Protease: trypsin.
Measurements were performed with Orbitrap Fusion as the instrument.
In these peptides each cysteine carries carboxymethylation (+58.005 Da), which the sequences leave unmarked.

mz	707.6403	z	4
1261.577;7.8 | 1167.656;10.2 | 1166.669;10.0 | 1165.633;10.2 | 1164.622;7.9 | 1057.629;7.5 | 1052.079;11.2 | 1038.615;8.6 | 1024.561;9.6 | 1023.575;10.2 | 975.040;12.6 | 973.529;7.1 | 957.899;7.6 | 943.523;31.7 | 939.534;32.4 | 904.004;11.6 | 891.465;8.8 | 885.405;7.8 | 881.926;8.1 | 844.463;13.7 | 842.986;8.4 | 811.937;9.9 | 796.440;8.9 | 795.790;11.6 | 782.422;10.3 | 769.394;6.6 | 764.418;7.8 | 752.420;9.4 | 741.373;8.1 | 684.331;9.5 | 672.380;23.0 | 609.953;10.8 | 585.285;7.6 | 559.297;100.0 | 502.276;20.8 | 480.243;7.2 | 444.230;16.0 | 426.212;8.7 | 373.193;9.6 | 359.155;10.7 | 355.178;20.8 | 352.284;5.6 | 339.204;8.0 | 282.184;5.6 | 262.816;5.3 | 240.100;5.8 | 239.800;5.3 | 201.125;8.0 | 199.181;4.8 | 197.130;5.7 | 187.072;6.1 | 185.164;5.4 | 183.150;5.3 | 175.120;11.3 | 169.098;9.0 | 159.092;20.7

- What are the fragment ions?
  175.12 y1; 502.28 y5; 559.30 y6; 672.38 y7; 939.53 y10; 1038.62 y11; 1166.67 y12; 811.94 y16++; 904.00 y18++; 975.04 y20++; 1023.58 y21++; 1052.08 y22++; 373.19 b3; 444.23 b4; 782.42 b8; 973.53 b20++; 169.10 b2-H2O; 355.18 b3-H2O; 426.21 b4-H2O; 764.42 b8-H2O; 282.18 internal-PAL; 339.20 internal-PALG; 159.09 Imm-W

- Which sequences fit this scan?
  VSWAPALGPAAALGYHVQVGPLLGGAAQR [near certain, 99%]

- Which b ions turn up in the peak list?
  b3, b4, b8 and b20.

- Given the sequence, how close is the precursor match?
  Against the calculated m/z of 707.6396, the error is +1.0 ppm.

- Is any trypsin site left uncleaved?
  No missed cleavages.